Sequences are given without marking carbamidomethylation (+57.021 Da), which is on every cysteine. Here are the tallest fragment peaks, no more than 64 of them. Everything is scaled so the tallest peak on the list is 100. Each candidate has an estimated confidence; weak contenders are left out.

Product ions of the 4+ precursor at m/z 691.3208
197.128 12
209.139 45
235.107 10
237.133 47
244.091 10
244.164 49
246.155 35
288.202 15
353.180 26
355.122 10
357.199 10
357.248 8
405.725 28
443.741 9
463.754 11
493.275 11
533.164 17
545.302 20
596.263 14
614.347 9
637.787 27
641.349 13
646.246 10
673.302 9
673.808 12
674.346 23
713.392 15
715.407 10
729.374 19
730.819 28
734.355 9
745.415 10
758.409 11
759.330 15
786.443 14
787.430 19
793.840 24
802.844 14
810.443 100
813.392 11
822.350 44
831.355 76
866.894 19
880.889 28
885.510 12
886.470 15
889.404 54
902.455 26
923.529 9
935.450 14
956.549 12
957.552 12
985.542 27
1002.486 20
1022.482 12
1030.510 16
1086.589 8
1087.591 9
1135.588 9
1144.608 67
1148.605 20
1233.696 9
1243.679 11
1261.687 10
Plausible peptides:
1) RWQGIYMSHDADGSGVICDQELPK (confidence 0.99)
Mods: only the fixed ones
Chemical formula: C118H180N34O39S2
Precursor error: -1.7 ppm
Intensity explained: 38%
Bond coverage: 15 of 23
Protein: Calpain small subunit 1-like (LOC115569860, A0A671TVS1)
Location: 325-348
Measured neutral mass: 2761.254 Da
Stretches of unproven order: R1-I5, Y6-M7, H9-D10, Q20-E21, P23-K24
Ions assigned: 244.164 (y2), 357.248 (y3), 614.347 (y5), 729.374 (y6), 889.404 (y7), 1002.486 (y8), 641.349 (b5), 935.450 (b7), 1022.482 (b8), 637.787 (b10++), 673.302 (b11++), 730.819 (b12++), 759.330 (b13++), 802.844 (b14++), 831.355 (b15++), 880.889 (b16++), 793.840 (b14-H2O++), 822.350 (b15-H2O++), 244.091 (int(ADG)), 533.164 (int(CDQE)), 673.808 (b11++ iso1)
Apparently also in the isolation window: HVGMAVAGLLADAR (2+), giving 237.133 (b2), 246.155 (y2), 545.302 (y5), 715.407 (y7), 786.443 (y8), 885.510 (y9), 956.549 (y10), 1087.591 (y11), 1135.588 (b12), 1144.608 (y12), 1243.679 (y13)

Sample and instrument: Material from Sparus aurata was analysed. The sample: material: skin mucus; treatment: hypoxia. The digest was prepared with trypsin. Note that the instrument was Q Exactive.